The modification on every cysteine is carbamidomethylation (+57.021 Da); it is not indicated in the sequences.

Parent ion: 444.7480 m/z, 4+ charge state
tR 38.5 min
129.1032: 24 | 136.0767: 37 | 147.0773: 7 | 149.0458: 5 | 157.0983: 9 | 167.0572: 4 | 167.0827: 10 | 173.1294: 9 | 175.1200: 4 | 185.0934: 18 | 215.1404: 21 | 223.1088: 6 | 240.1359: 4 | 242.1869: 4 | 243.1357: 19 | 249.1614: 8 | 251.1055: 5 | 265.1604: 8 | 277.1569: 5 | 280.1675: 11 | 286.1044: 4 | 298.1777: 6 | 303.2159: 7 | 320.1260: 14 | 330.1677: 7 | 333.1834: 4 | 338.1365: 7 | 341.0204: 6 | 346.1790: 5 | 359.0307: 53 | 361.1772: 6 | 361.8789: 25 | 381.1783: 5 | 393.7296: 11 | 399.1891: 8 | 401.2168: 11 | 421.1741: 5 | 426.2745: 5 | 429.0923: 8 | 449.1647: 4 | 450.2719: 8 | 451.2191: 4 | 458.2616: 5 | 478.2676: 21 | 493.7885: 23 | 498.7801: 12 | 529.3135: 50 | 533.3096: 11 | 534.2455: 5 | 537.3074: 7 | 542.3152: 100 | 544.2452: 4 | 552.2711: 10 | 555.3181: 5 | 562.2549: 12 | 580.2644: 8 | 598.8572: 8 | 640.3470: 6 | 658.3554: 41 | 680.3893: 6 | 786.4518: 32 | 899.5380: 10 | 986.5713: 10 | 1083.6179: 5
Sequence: LESSYLPSIKEPERK (high, 99%)
PTMs: none
Calculated monoisotopic mass: 1774.9465 Da
Protein: Deuterosome assembly protein 1 (DEUP1, Q05D60)
Protein positions: 313-327
Protein's organism: Homo sapiens
Neutral mass: 1774.963 Da
Identified fragments:
- y9++, 542.3152
- y4+, 529.3135
- y5+, 658.3554
- immonium Y, 136.0767
- y6+, 786.4518
- y9+++, 361.8789
- y1-H2O+, 129.1032
- y8++, 493.7885
- a2+, 215.1404
- b2+, 243.1357
- internal PS, 185.0934
- internal SSY-H2O, 320.1260
- b5-H2O+, 562.2549
- y9-H2O++, 533.3096
- y6++, 393.7296
- internal LPS-H2O, 280.1675
- a5+, 552.2711
- y8+, 986.5713
- internal PS-H2O, 167.0827
- y7+, 899.5380
- internal PS-CO, 157.0983
- b4-H2O+, 399.1891
- y7++, 450.2719
- internal YL-CO, 249.1614
- y4++, 265.1604
- y10++, 598.8572
- b5+, 580.2644
- internal SSY, 338.1365
- y2+, 303.2159
- b3+, 330.1677
- y5-H2O+, 640.3470
- internal LPS, 298.1777
- internal SY-CO, 223.1088
- y11++, 680.3893
- internal YL, 277.1569
- internal PSIKE, 555.3181
- internal SY, 251.1055
- internal PSIK, 426.2745
- internal SIKE, 458.2616
- y9+, 1083.6179
- internal SSYL, 451.2191
- internal IK, 242.1869

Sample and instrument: In terms of species, the sample is from Homo sapiens. Digest: trypsin. Which fragmentation method? HCD.